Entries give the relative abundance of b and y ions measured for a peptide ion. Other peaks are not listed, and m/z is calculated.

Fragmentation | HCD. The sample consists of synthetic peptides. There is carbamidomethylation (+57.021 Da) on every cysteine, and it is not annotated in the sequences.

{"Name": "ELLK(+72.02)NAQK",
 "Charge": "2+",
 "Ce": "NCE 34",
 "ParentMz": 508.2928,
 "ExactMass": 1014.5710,
 "ions": [[147.11, 409, "y1"], [243.13, 322, "b2"], [275.17, 153, "y2"], [330.69, 69, "y5++"], [346.21, 255, "y3"], [387.23, 146, "y6++"], [443.77, 40, "y7++"], [460.25, 795, "y4"], [660.37, 999, "y5"], [773.45, 975, "y6"], [886.54, 37, "y7"]]}

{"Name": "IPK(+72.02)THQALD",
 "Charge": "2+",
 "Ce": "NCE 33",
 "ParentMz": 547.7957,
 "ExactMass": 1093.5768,
 "ions": [[134.04, 51, "y1"], [211.14, 70, "b2"], [247.13, 265, "y2"], [318.17, 14, "y3"], [325.19, 33, "b5++"], [389.22, 892, "b6++"], [411.26, 41, "b3"], [424.73, 999, "b7++"], [446.22, 49, "y4"], [481.28, 41, "b8++"], [491.25, 658, "y8++"], [512.31, 28, "b4"], [583.28, 77, "y5"], [649.37, 258, "b5"], [684.33, 96, "y6"], [777.43, 107, "b6"], [848.46, 372, "b7"], [884.45, 179, "y7"], [981.50, 464, "y8"]]}

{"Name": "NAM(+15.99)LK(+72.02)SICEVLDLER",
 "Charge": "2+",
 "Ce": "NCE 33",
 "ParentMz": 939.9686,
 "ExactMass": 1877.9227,
 "ions": [[175.12, 307, "y1"], [186.09, 124, "b2"], [304.16, 77, "y2"], [333.12, 999, "b3"], [417.25, 481, "y3"], [446.21, 246, "b4"], [532.27, 277, "y4"], [645.36, 249, "y5"], [646.32, 82, "b5"], [733.35, 33, "b6"], [744.43, 217, "y6"], [873.47, 208, "y7"]]}

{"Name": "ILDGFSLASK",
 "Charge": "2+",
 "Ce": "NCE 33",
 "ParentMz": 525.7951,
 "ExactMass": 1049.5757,
 "ions": [[147.11, 114, "y1"], [227.18, 186, "b2"], [234.14, 107, "y2"], [305.18, 179, "y3"], [342.20, 30, "b3"], [418.27, 61, "y4"], [505.30, 163, "y5"], [652.37, 69, "y6"], [709.39, 262, "y7"], [824.41, 999, "y8"], [937.50, 375, "y9"]]}

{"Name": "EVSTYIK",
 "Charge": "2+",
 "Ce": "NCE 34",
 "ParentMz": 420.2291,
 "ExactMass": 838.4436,
 "ions": [[147.11, 684, "y1"], [229.12, 41, "b2"], [260.20, 618, "y2"], [262.66, 14, "y4++"], [306.17, 19, "y5++"], [316.15, 6, "b3"], [417.20, 17, "b4"], [423.26, 533, "y3"], [524.31, 316, "y4"], [611.34, 999, "y5"], [710.41, 44, "y6"]]}

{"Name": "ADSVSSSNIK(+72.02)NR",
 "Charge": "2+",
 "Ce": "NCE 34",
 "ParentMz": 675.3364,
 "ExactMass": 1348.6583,
 "ions": [[175.12, 238, "y1"], [187.07, 139, "b2"], [274.10, 247, "b3"], [289.16, 95, "y2"], [489.28, 137, "y3"], [602.36, 62, "y4"], [716.40, 97, "y5"], [803.44, 237, "y6"], [890.47, 381, "y7"], [977.50, 999, "y8"], [1076.57, 83, "y9"], [1163.60, 57, "y10"]]}

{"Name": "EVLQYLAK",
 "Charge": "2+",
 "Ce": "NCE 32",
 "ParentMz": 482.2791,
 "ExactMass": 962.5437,
 "ions": [[147.11, 598, "y1"], [218.15, 811, "y2"], [229.12, 471, "b2"], [247.65, 17, "y4++"], [311.68, 14, "y5++"], [331.23, 342, "y3"], [368.22, 193, "y6++"], [494.30, 931, "y4"], [622.36, 919, "y5"], [735.44, 999, "y6"], [746.41, 20, "b6"], [834.51, 70, "y7"]]}

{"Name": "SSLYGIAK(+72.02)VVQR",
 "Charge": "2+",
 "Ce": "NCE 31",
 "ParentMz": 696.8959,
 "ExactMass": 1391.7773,
 "ions": [[175.07, 641, "b2"], [175.12, 682, "y1"], [288.16, 315, "b3"], [303.18, 291, "y2"], [386.74, 32, "y6++"], [402.25, 247, "y3"], [471.79, 5, "y8++"], [501.31, 146, "y4"], [508.24, 99, "b5"], [553.32, 112, "y9++"], [701.43, 446, "y5"], [772.47, 999, "y6"], [885.55, 166, "y7"], [942.57, 694, "y8"], [1105.64, 359, "y9"], [1218.72, 18, "y10"]]}

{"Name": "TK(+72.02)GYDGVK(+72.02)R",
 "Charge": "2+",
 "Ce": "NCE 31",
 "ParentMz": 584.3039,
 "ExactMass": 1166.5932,
 "ions": [[175.12, 490, "y1"], [302.17, 275, "b2"], [319.15, 9, "b5++"], [359.19, 319, "b3"], [375.24, 105, "y2"], [405.21, 9, "y6++"], [522.26, 103, "b4"], [531.32, 489, "y4"], [533.78, 241, "y8++"], [646.35, 213, "y5"], [809.42, 98, "y6"], [866.44, 999, "y7"], [993.49, 26, "b8"], [1066.55, 14, "y8"]]}

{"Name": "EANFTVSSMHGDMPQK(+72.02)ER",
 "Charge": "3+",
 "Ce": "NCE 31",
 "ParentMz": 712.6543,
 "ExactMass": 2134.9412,
 "ions": [[175.12, 284, "y1"], [201.09, 390, "b2"], [304.16, 87, "y2"], [315.13, 285, "b3"], [365.20, 95, "y5++"], [430.72, 4, "y6++"], [462.20, 68, "b4"], [504.28, 54, "y3"], [563.25, 16, "b5"], [585.27, 341, "y9++"], [632.34, 54, "y4"], [650.79, 178, "y10++"], [694.31, 196, "y11++"], [729.39, 499, "y5"], [737.82, 710, "y12++"], [787.36, 624, "y13++"], [836.38, 12, "b8"], [837.88, 999, "y14++"], [860.43, 374, "y6"], [911.42, 206, "y15++"], [916.90, 28, "b16++"], [968.44, 150, "y16++"], [975.46, 115, "y7"], [1003.96, 28, "y17++"], [1032.48, 666, "y8"], [1169.54, 198, "y9"], [1276.53, 5, "b12"], [1300.58, 16, "y10"], [1387.61, 21, "y11"], [1474.64, 45, "y12"], [1573.71, 5, "y13"]]}

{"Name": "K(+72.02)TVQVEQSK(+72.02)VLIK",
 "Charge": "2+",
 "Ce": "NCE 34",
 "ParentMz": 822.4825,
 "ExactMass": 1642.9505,
 "ions": [[147.11, 524, "y1"], [260.20, 236, "y2"], [302.17, 833, "b2"], [373.28, 385, "y3"], [401.24, 659, "b3"], [472.35, 275, "y4"], [529.30, 289, "b4"], [628.37, 127, "b5"], [672.47, 171, "y5"], [757.41, 181, "b6"], [759.50, 440, "y6"], [885.47, 73, "b7"], [887.56, 341, "y7"], [1016.60, 999, "y8"], [1115.67, 930, "y9"], [1243.73, 641, "y10"], [1342.79, 637, "y11"], [1443.84, 248, "y12"]]}